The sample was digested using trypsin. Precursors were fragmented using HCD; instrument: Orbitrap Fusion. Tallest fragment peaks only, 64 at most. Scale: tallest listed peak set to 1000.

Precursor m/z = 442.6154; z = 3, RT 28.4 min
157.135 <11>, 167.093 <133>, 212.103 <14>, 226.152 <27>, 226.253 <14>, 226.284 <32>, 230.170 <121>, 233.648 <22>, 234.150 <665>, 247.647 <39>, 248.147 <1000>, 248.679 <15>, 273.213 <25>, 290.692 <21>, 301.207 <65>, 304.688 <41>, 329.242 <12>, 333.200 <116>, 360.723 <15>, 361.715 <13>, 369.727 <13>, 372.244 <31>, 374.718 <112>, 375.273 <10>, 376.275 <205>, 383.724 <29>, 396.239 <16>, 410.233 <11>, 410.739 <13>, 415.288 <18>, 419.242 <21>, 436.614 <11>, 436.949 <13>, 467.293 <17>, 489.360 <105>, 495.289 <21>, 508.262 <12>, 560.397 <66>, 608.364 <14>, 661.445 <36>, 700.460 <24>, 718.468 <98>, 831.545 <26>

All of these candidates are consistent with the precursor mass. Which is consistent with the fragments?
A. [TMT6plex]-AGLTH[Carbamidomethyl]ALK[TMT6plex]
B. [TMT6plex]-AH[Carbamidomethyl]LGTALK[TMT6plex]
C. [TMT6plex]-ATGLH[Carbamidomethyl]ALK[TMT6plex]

Answer: B
b and y ions matched in the spectrum: 6 for A, 13 for B and 6 for C.

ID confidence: probable
Peak labels: 230.170 is whole tag | 248.147 is b2++ | 273.213 is a1 | 301.207 is b1 | 304.688 is b3++ | 333.200 is b4++ | 374.718 is b5-H2O++ | 376.275 is y1 | 383.724 is b5++ | 410.233 is b6-H2O++ | 419.242 is b6++ | 436.614 is prec-H2O+++ | 436.949 is prec-H2O+++ iso1 | 467.293 is a2 | 489.360 is y2 | 495.289 is b2 | 560.397 is y3 | 661.445 is y4 | 700.460 is y5-H2O | 718.468 is y5 | 831.545 is y6